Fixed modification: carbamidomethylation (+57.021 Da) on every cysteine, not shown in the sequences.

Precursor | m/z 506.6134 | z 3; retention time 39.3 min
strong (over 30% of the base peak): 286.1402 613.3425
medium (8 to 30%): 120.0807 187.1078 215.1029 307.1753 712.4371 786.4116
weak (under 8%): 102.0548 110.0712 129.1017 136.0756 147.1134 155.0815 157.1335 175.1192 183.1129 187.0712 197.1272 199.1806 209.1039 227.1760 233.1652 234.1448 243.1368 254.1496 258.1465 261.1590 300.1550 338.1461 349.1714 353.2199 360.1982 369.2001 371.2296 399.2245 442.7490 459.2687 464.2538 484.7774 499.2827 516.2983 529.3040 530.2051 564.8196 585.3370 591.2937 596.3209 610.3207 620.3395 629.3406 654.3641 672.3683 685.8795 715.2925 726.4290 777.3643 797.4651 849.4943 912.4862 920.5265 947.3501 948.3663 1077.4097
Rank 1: FLEAHAHPVVLER [confident, 99%]
Formula: C70H108N20O18
Error: +2.2 ppm
Backbone bonds with an ion: 8 of 12
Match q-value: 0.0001
Protein match: General transcription factor IIH subunit 4 (GTF2H4, S8G4F6)
Protein positions: 739-751
Precursor neutral mass: 1516.818 Da
Order taken from the database: P8-E12
Peak annotations: y1 at 175.1192 | y6 at 712.4371 | y7 at 849.4943 | y8 at 920.5265 | y9++ at 529.3040 | y10++ at 564.8196 | y11++ at 629.3406 | y12++ at 685.8795 | b2 at 261.1590 | b12++ at 672.3683 | y4-NH3 at 499.2827 | y11-H2O++ at 620.3395 | a2 at 233.1652 | E immonium at 102.0548 | H immonium at 110.0712 | F immonium at 120.0807

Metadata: Sample from Toxoplasma gondii ME49. Experimental condition: strain: ME49; extract: in-gel tryptic digest. The digesting enzyme was trypsin. Instrument used: Orbitrap Eclipse.